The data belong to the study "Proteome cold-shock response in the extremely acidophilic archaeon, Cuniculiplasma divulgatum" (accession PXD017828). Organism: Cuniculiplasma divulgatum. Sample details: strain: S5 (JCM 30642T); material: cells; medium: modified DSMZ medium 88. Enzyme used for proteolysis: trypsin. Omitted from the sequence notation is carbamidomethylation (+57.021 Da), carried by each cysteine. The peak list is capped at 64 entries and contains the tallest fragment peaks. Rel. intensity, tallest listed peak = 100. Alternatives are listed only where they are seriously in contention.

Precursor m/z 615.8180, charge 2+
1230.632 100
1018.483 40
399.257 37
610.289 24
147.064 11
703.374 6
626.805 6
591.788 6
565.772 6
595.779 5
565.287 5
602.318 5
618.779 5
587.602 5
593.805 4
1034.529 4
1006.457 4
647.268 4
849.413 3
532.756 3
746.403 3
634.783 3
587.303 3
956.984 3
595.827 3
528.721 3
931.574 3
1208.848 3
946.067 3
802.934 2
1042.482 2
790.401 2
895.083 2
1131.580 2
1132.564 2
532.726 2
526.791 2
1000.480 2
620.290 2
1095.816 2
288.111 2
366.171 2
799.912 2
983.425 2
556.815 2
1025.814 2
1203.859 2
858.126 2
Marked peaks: 602.318: y_5+, 703.374: y_6+, 1000.480: y_9-H2O+, 1018.483: y_9+, 1131.580: y_10+, 1230.632: precursor+
Rank 1: VLGEETGIQER
Match confidence: probable
Alternative assignments: none close
Modifications: none | Calculated monoisotopic mass: 1229.6252 Da | Precursor error: -3.0 ppm | Intensity explained: 45% | Backbone bonds with an ion: 4 of 10 | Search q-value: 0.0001 | From protein: Arginine--tRNA ligase (CPM_1729, A0A1N5WCI8) | Residues: 513-523 | Species: Cuniculiplasma divulgatum | Precursor neutral mass: 1229.621 Da